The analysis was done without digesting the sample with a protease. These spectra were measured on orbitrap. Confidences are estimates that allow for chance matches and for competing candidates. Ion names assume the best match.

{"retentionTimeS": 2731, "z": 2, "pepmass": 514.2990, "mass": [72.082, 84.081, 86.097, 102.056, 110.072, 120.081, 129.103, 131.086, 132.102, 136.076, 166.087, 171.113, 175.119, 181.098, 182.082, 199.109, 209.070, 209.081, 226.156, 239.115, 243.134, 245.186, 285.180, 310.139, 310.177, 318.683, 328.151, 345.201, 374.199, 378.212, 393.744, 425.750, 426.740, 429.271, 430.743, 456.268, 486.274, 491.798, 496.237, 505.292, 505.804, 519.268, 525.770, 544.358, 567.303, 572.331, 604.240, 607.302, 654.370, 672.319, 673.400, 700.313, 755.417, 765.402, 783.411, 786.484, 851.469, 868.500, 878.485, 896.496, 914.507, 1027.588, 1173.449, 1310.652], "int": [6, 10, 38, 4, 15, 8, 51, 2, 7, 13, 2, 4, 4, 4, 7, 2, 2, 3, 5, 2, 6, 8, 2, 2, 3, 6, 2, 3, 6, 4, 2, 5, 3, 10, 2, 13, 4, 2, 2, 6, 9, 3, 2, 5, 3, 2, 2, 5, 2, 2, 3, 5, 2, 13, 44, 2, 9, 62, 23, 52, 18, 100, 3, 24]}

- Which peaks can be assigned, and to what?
  132.102 -> y1 +L, 245.186 -> y2 +L, 572.331 -> y5 +PTE, 456.268 -> b4, 654.370 -> b6 +PT, 783.411 -> b7 +E, 896.496 -> b8 +L, 318.683 -> b6-H2O(2+), 765.402 -> b7-H2O, 878.485 -> b8-H2O, 755.417 -> a7, 868.500 -> a8, 505.292 -> precursor-H2O(2+), 1027.588 -> precursor, 310.139 -> internal PTE-H2O, 328.151 -> internal PTE, 84.081 -> immonium K-NH3, 86.097 -> immonium L/I, 102.056 -> immonium E

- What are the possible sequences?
  GRNKPTELL
Confidence: 0.98

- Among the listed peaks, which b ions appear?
  b4, b6, b7 and b8.

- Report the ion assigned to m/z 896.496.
  At m/z 896.496: b8, corresponding to the first 8 residues (GRNKPTEL), charge 1+.

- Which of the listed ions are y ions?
  y1, y2 and y5.